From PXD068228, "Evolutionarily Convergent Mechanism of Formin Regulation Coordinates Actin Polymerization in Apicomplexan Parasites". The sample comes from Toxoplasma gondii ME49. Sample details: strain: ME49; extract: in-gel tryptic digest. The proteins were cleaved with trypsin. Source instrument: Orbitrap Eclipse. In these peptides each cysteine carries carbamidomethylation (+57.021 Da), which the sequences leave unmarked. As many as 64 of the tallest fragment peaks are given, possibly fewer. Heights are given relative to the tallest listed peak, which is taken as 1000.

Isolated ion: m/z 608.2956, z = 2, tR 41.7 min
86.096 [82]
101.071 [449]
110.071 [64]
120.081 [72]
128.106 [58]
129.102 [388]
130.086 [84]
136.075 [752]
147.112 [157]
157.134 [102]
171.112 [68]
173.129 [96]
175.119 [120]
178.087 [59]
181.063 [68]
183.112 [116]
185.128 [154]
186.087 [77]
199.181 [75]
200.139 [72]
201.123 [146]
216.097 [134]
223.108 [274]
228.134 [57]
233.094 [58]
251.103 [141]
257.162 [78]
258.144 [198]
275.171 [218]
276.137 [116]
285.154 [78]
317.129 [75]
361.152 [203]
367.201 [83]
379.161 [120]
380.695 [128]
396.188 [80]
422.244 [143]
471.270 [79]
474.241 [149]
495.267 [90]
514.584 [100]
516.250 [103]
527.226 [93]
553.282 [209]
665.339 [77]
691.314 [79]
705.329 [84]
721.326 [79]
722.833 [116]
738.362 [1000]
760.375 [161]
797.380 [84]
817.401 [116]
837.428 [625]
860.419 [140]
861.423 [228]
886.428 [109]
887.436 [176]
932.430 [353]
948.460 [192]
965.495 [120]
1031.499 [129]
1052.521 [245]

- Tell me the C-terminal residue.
  Lysine, K.

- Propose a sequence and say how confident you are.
  YSQVGQMFQK - very high, 99%

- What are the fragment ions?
  147.112 → y1
275.171 → y2
422.244 → y3
553.282 → y4
738.362 → y6
837.428 → y7
965.495 → y8
1052.521 → y9
251.103 → b2
379.161 → b3
129.102 → y1-H2O
130.086 → y1-NH3
257.162 → y2-H2O
258.144 → y2-NH3
721.326 → y6-NH3
948.460 → y8-NH3
233.094 → b2-H2O
361.152 → b3-H2O
223.108 → a2
186.087 → internal GQ
200.139 → internal QV-CO
216.097 → internal SQ
228.134 → internal QV
276.137 → internal FQ
285.154 → internal QVG
317.129 → internal GQM
101.071 → Imm-Q
120.081 → Imm-F
136.075 → Imm-Y

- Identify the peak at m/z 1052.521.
  m/z 1052.521 is y9: the last 9 residues (SQVGQMFQK), charge 1+.

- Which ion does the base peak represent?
  It is y6 at m/z 738.362: the last 6 residues (GQMFQK), charge 1+.